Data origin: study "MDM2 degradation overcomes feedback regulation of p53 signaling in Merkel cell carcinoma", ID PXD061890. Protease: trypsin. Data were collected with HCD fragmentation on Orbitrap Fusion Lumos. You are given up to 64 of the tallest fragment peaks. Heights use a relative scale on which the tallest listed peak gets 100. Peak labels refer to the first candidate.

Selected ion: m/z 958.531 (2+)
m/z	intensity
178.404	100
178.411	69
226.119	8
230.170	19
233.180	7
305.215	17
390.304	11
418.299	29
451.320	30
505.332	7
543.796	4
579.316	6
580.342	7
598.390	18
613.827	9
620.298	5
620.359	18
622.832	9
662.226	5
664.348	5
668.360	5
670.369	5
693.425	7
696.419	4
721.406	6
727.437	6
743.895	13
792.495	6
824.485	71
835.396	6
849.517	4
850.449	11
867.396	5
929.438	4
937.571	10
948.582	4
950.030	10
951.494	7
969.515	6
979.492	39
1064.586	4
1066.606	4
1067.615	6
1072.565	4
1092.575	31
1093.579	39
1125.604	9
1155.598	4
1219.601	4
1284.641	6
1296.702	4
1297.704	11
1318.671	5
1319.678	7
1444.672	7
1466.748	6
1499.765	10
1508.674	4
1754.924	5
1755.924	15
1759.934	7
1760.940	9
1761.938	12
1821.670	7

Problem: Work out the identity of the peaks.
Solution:
m/z 305.215: whole tag
m/z 390.304: a1
m/z 418.299: b1
m/z 451.320: y1
m/z 505.332: b2
m/z 598.390: y2
m/z 620.359: b3
m/z 721.406: b4
m/z 727.437: y3
m/z 824.485: y4
m/z 850.449: b5
m/z 937.571: y5
m/z 951.494: a6
m/z 979.492: b6
m/z 1064.586: a7
m/z 1066.606: y6
m/z 1092.575: b7
m/z 1093.579: b7 iso1
m/z 1296.702: y8
m/z 1318.671: b9
m/z 1319.678: b9 iso1

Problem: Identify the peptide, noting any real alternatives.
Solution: (+304.21)-ISDTEELPEFK(+304.21)
Certainty: 99%

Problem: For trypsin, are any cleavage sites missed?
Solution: Missed sites: 0.

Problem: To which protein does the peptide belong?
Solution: Phosphorylase b kinase regulatory subunit beta (PHKB, Q93100), residues 673 to 683.

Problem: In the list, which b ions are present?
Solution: b1, b2, b3, b4, b5, b6, b7 and b9.

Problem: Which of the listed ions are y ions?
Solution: y1, y2, y3, y4, y5, y6 and y8.